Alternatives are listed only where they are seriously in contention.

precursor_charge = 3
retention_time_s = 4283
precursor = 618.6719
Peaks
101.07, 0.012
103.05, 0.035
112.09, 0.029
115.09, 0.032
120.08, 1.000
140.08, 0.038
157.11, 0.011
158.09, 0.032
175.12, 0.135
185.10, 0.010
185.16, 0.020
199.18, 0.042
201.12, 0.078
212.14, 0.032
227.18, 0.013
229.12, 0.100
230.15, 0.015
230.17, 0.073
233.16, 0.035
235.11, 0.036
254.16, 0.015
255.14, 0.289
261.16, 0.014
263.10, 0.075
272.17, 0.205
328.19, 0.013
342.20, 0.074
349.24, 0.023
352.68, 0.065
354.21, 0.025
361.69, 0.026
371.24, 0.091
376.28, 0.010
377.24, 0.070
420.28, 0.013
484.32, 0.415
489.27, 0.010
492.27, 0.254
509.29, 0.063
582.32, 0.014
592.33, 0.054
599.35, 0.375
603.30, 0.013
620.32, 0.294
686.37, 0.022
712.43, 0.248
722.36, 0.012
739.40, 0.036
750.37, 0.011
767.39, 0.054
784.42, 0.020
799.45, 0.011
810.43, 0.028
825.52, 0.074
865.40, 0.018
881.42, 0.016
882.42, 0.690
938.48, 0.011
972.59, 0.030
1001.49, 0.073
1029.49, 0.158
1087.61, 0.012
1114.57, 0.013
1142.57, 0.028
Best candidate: (+229.16)-FDQFDFLIDIVPR
Certainty: confident, 99%
PTMs: a TMT 6/10/11-plex tag on the N-terminus; Chemical formula: C86[13C]4H133N18[15N]O23; Precursor mass error: +0.7 ppm; Share of listed intensity explained: 92%; Backbone bonds with an ion: 12 of 12; Protein match: Nuclear transcription factor Y subunit gamma (NFYC, Q13952); Position in protein: 108-120; Organism: Homo sapiens; Stretches of unproven order: none
Peak identities:
imm(F)	120.08
b5	882.42
y4	484.32
y5	599.35
b3	620.32
y2-NH3	255.14
b2	492.27
y6	712.43
y2	272.17
b6	1029.49
y1	175.12
int(ID)	229.12
y3	371.24
int(ID-CO)	201.12
int(FD)	263.10
int(LID)	342.20
y7	825.52
whole tag	230.17
a6	1001.49
b1	377.24
a3	592.33
b4	767.39
int(LI-CO)	199.18
a4	739.40
int(FD-CO)	235.11
int(FL-CO)	233.16
y1-NH3	158.09
y8	972.59
imm(R-NH3)	112.09
b7	1142.57
y3-NH3	354.21
a1	349.24
b5-NH3	865.40
y2-H2O	254.16
y5-NH3	582.32
int(FL)	261.16
a7	1114.57
b3-NH3	603.30
int(DIV)	328.19
int(LI)	227.18
imm(Q)	101.07
y9	1087.61
b4-NH3	750.37
y1-H2O	157.11
int(DFLI)	489.27

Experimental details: The sample was prepared from Homo sapiens. Sample conditions: strain: A549; material: cells; time: 3 days after transfection; medium: DMEM with 10% fetal calf serum; mixed conditions: siControl and siKMT9alpha knock-down, 4 replicates each. Proteolysis: trypsin. MS2 spectra: HCD, acquired on Q Exactive.